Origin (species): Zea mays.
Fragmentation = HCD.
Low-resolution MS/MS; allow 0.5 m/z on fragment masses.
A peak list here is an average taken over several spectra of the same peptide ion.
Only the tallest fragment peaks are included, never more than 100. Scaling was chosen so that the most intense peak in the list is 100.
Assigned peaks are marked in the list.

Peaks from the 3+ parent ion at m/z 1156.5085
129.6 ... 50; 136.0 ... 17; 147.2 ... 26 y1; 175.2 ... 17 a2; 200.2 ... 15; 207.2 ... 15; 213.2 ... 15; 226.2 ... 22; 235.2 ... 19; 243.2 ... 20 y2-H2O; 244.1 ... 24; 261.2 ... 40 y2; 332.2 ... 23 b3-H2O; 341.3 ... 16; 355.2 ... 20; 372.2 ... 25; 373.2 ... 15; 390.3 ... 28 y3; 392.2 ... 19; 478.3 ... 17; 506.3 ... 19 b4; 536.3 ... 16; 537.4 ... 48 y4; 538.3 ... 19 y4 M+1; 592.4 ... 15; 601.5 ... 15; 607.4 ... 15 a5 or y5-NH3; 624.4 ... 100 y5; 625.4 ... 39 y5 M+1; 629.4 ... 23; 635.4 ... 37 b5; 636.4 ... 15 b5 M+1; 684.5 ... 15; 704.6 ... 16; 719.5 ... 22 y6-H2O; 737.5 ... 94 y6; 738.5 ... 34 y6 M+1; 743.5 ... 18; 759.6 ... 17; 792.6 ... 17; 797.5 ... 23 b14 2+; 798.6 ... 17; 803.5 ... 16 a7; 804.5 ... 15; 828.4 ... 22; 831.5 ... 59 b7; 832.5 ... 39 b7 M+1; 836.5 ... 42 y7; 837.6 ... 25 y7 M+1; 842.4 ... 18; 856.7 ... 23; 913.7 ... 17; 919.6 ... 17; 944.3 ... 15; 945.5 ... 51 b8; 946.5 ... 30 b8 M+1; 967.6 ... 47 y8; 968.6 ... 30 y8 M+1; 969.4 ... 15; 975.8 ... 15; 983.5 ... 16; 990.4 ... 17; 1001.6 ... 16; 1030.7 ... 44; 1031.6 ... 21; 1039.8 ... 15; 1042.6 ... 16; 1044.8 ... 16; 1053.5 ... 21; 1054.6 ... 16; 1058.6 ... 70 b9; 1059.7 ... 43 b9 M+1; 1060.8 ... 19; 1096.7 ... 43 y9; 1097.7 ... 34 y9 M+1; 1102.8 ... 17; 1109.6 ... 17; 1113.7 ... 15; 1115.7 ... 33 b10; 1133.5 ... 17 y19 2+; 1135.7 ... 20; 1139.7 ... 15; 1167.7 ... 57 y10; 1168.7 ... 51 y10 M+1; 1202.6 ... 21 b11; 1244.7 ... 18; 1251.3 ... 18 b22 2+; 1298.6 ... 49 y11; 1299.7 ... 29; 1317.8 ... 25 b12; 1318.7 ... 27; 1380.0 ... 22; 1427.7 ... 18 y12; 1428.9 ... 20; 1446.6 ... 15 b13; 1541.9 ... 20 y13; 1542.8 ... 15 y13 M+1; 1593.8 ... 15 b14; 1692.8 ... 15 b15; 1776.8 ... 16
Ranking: {"SDFREPVNIGSDEM[Oxidation]VSM[Oxidation]NEMAEMVLSFENK": "fairly confident"}
PTMs: oxidation on M14 and oxidation on M17; Calculated monoisotopic mass: 3466.5037 Da; Share of listed intensity explained: 59%; Residues the ladder does not order: S1-R4, P6-V7, S16-M17